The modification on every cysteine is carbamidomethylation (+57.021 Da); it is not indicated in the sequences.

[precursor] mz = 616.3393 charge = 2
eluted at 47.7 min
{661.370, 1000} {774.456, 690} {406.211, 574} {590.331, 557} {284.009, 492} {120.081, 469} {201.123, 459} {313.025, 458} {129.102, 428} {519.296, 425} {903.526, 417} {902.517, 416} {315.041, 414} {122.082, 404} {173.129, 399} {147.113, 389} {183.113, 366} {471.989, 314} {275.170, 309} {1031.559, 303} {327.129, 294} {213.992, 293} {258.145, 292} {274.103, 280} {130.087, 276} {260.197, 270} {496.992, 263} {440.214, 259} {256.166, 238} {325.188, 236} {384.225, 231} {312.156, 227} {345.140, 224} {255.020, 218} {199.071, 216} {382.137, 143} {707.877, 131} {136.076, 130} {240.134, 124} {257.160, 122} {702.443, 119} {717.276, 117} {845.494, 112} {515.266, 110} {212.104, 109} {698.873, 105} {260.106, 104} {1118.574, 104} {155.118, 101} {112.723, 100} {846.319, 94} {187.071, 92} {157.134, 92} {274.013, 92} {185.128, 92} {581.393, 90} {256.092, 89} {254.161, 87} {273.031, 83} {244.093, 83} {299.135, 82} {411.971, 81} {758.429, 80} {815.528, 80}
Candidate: LSEGAIAAIMQK
How sure: 99%
Close rivals: n/a
Modifications: none
Chemical formula: C53H94N14O17S
Precursor mass error: -0.1 ppm
Intensity explained: 58%
Backbone bonds with an ion: 11 of 11
Protein: Replication protein A 70 kDa DNA-binding subunit (RPA1, P27694)
Position in protein: 5-16
Protein's organism: Homo sapiens
Ion assignments: y1-H2O (129.102) | y1-NH3 (130.087) | y1 (147.113) | int. AI-CO (157.134) | a2 (173.129) | b2-H2O (183.113) | int. AI (185.128) | int. EG (187.071) | b2 (201.123) | int. SEG-H2O (256.092) | int. AIA (256.166) | y2-H2O (257.160) | y2-NH3 (258.145) | int. MQ (260.106) | int. SEG (274.103) | y2 (275.170) | b3-H2O (312.156) | int. SEGA (345.140) | y3 (406.211) | b5-H2O (440.214) | y4 (519.296) | y5 (590.331) | y6 (661.370) | y7 (774.456) | y8 (845.494) | y9 (902.517) | y9+i (903.526) | y10 (1031.559) | y11 (1118.574)

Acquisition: The biological material was derived from Homo sapiens. Fragmentation by HCD.